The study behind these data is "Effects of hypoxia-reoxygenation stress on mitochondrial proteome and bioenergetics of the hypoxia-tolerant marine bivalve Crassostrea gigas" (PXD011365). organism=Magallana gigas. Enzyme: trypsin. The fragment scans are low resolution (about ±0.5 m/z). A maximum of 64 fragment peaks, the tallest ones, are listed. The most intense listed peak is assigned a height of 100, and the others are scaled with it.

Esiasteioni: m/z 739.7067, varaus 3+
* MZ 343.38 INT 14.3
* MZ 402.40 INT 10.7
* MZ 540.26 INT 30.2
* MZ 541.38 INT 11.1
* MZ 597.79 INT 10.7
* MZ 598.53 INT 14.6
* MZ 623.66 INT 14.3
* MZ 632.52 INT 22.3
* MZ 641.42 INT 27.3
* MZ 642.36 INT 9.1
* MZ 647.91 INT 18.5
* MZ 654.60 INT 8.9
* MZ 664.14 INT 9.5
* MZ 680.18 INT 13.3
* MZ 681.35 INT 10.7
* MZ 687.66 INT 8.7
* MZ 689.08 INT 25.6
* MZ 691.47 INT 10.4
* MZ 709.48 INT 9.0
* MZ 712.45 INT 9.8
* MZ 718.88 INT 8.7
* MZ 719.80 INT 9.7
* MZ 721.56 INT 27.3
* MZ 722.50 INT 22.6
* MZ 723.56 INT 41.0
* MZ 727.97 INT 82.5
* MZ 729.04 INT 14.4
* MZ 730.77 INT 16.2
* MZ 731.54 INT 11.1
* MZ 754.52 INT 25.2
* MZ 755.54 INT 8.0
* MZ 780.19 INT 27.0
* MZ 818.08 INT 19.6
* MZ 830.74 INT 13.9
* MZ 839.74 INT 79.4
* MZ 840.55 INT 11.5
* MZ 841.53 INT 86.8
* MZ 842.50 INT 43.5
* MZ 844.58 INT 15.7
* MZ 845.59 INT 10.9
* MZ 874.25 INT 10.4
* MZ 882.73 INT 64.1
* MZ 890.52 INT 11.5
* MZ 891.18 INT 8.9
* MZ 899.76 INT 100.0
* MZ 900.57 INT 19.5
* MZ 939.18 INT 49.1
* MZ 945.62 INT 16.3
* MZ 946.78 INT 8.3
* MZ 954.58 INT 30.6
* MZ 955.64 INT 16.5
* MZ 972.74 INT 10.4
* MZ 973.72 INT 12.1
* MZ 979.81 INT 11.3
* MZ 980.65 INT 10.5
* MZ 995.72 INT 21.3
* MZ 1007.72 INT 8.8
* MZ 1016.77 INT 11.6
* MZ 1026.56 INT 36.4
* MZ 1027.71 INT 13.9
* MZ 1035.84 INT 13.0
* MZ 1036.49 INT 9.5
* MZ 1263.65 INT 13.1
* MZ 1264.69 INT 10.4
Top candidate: ANSFPVDLGAQYISITETYK - confident, 99%
PTMs: none
Chemical formula: C101H153N23O33
Explained intensity: 51%
Bonds covered: 8 of 19
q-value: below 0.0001
Annotation: y4 = 540.26, y4 isotope = 541.38, y10²⁺ or b12-H2O²⁺ = 623.66, b12²⁺ = 632.52, y5 = 641.42, y5 isotope = 642.36, y12²⁺ = 687.66, b13²⁺ = 689.08, b14-H2O²⁺ = 723.56, y6 = 754.52, y6 isotope = 755.54, b15-H2O²⁺ = 780.19, b16-H2O²⁺ = 830.74, b16²⁺ = 839.74, y7 = 841.53, y7 isotope = 842.50, b8 = 844.58, b8 isotope = 845.59, y16²⁺ = 899.76, b18-H2O²⁺ = 945.62, y8 = 954.58, y8 isotope = 955.64, y18²⁺ = 1016.77, b12 = 1263.65, b12 isotope = 1264.69